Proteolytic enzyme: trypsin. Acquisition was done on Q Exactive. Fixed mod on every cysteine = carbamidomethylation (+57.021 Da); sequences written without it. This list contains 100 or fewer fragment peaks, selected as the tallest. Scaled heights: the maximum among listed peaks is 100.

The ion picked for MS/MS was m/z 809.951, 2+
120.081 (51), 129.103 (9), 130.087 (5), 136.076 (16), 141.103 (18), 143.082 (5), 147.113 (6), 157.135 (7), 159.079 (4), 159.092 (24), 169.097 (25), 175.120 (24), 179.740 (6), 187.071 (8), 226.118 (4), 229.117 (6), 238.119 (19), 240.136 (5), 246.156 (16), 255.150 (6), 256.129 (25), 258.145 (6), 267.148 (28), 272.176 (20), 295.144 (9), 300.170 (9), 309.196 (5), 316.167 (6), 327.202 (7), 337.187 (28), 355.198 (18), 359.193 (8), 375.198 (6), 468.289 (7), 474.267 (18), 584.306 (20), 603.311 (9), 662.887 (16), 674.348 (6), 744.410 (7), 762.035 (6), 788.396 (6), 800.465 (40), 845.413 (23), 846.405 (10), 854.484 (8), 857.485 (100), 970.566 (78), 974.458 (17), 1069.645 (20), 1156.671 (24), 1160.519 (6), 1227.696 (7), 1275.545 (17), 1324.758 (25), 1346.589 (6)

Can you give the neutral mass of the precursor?
Evaluating 2 × (m/z − 1.00728) gives 1617.887 Da.

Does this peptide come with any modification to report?
No modification to report.

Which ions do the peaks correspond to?
175.120 → y1
800.465 → y8
857.485 → y9
970.566 → y10
1069.645 → y11
1156.671 → y12
1227.696 → y13
1324.758 → y14
662.887 → y14^2
295.144 → b2
744.410 → b7-18
267.148 → a2
141.103 → internal PA-28
169.097 → internal PA
238.119 → internal PAS-18
240.136 → internal ASV-18
256.129 → internal PAS
258.145 → internal ASV
316.167 → internal FPA
355.198 → internal PASV
120.081 → imm. F

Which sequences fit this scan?
1. FFPASVLGPSGISAIR | high, 99%

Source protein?
2-keto-3-deoxy-phosphogalactonate aldolase (Pden_4930, A1BBU6), residues 137 to 152.